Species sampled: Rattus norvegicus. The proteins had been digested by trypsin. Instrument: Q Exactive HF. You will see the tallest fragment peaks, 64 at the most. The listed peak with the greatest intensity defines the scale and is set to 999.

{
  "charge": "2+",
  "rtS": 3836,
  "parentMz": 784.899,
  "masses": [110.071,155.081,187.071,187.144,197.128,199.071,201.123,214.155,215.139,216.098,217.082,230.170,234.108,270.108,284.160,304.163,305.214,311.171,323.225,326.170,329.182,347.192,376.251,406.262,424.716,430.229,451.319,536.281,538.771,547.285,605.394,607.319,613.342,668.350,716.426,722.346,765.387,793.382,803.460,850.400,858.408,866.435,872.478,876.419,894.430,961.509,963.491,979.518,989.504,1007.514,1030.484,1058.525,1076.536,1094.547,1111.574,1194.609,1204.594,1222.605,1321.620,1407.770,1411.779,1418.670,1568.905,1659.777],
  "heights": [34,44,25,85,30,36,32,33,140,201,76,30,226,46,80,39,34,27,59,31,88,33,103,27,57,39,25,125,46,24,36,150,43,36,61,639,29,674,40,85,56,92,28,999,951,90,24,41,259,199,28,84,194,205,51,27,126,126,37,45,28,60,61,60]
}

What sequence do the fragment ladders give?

The neutral mass of the precursor (m/z 784.899, 2+) is 1567.783 Da.

b fragments, read from the N-terminus, starting with one proton (1.007):
b1 376.251: +375.244 = A with the terminal +304.21
b2 536.281: +160.030 = C(+57.02)
b3 607.319: +71.038 = A
b4 722.346: +115.027 = D
b5 793.382: +71.036 = A
b6 894.430: +101.048 = T
b7 1007.514: +113.084 = L/I
b8 1094.547: +87.033 = S
b9 1222.605: +128.058 = Q
Gap from the last b ion to MH+ - H2O: 328.18 = an unread stretch

What the steps support is (+304.21)-AC(+57.02)ADATLSQ[328.18 Da]; they leave the rest open. Leu and Ile weigh the same, so both are written L.

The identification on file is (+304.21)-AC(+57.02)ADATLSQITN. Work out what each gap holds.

328.18 Da is ITN, whose residues add up to 328.175.
The peptide's calculated mass is 1567.784 Da.

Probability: 99%
Annotation:
ion	m/z
internal-AD	187.07
internal-TL-CO	187.14
internal-TL-H2O	197.13
internal-LS	201.12
internal-TL	215.14
y2-H2O	216.10
y2-NH3	217.08
y2	234.11
intact tag	305.21
y3-H2O	329.18
y3	347.19
b1	376.25
internal-TLSQ	430.23
b2	536.28
b3	607.32
b4	722.35
a5	765.39
b5	793.38
a6	866.44
b6-H2O	876.42
b6	894.43
a7	979.52
b7-H2O	989.50
b7	1007.51
b8-H2O	1076.54
b8	1094.55
a9	1194.61
b9-H2O	1204.59
b9	1222.61